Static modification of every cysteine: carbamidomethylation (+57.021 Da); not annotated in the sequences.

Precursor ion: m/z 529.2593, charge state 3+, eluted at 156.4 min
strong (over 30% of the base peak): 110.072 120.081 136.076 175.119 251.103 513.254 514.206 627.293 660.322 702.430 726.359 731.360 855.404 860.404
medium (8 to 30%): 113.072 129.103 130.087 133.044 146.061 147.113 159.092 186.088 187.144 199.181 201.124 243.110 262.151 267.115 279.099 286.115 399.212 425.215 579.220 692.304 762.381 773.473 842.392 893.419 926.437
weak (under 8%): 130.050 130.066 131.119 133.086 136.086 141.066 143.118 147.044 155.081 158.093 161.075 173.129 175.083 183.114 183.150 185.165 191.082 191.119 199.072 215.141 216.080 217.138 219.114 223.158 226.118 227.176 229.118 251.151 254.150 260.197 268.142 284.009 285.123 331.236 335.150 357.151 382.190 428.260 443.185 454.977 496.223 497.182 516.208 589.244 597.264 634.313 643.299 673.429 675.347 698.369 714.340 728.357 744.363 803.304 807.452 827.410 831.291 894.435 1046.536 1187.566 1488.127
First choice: [-17.0265]-QRMDLVEAFNHSR
ID confidence: 99%
Other possibilities: none close
PTMs: cyclisation to pyroglutamate on the N-terminus
Share of listed intensity explained: 56%
From protein: Transcription termination factor 2 (TTF2, Q9UNY4)
Taxon: Homo sapiens
Observed mass: 1584.756 Da
Order taken from the database: Q1-R2, M3-D4
Identified fragments: 627.293: b5; 120.081: imm(F); 514.206: b4; 726.359: b6; 513.254: y4; 860.404: y7; 855.404: b7; 731.360: y6; 660.322: y5; 110.072: imm(H); 175.119: y1; 399.212: y3; 926.437: b8; 262.151: y2; 842.392: y7-H2O; 201.124: int. DL-CO; 643.299: y5-NH3; 229.118: int. DL; 496.223: y4-NH3; 268.142: b2; 698.369: a6; 191.119: int. AF-CO; 497.182: b4-NH3; 158.093: y1-NH3; 827.410: a7; 714.340: y6-NH3; 219.114: int. AF

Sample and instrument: Sample origin: Homo sapiens. Proteolysis was carried out with trypsin. Method used for fragmentation: HCD.